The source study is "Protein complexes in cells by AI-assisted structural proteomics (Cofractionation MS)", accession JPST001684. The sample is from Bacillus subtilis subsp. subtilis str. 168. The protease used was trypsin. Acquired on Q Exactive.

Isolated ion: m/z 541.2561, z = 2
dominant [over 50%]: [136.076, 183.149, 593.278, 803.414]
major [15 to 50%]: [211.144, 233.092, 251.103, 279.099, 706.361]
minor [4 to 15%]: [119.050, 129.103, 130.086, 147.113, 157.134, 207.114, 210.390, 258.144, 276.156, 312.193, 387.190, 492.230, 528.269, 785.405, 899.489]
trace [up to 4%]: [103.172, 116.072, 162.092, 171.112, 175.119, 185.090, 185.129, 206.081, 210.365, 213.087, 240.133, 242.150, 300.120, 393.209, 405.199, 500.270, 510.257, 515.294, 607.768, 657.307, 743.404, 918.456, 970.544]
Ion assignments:
  147.113 y1
  276.156 y2
  405.199 y3
  492.230 y4
  593.278 y5
  706.361 y6
  803.414 y7
  279.099 b2
  129.103 y1-18
  130.086 y1-17
  258.144 y2-18
  387.190 y3-18
  785.405 y7-18
  393.209 y7-18^2+
  251.103 a2
  183.149 PL-28 internal
  185.090 DP-28 internal
  211.144 PL internal
  213.087 DP internal
  312.193 PLT internal
  528.269 PLTSE internal
  657.307 PLTSEE internal
  136.076 Y immonium
Possible peptides:
* YDPLTSEEK (firm)
Mods: none | Theoretical neutral mass: 1080.4975 Da | From protein: Protein IolH (iolH, P42418) | Precursor neutral mass: 1080.498 Da | Order not shown by the fragments: Y1-D2